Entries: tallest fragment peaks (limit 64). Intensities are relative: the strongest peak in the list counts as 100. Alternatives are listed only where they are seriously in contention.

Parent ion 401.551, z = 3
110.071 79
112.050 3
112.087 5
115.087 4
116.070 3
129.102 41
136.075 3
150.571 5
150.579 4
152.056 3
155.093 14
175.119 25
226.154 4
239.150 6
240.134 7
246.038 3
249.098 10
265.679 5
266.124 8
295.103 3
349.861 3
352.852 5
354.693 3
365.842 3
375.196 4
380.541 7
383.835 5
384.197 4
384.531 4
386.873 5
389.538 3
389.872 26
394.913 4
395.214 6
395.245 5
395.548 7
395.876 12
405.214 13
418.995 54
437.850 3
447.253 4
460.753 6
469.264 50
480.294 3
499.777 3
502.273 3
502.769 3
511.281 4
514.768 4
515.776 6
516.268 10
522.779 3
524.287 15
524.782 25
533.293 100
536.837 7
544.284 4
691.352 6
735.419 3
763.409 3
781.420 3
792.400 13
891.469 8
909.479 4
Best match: HQKTFRTER
Match probability: 99%
PTMs: none
Elemental formula: C51H83N19O15
Theoretical neutral mass: 1201.6316 Da
Share of listed intensity explained: 53%
Cleavages seen: 4 of 8
Precursor neutral mass: 1201.631 Da
Assignments: 110.07 is H immonium | 112.09 is R-NH3 immonium | 175.12 is y1 | 249.10 is b2-NH3 | 266.12 is b2 | 354.69 is y5^2+ | 395.55 is p-H2O^3+ | 395.88 is p-NH3^3+ | 460.75 is y7-NH3^2+ | 469.26 is y7^2+ | 514.77 is b8^2+ | 524.29 is y8-H2O^2+ | 524.78 is y8-NH3^2+ | 533.29 is y8^2+ | 544.28 is y4-NH3 | 691.35 is y5-NH3 | 792.40 is y6-NH3

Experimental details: Taxonomy: Homo sapiens. Conditions of this sample: extract: HLA-I bound peptides (immunoprecipitation). Enzyme: none (no digestion step). Data were collected with HCD fragmentation on Orbitrap Fusion Lumos.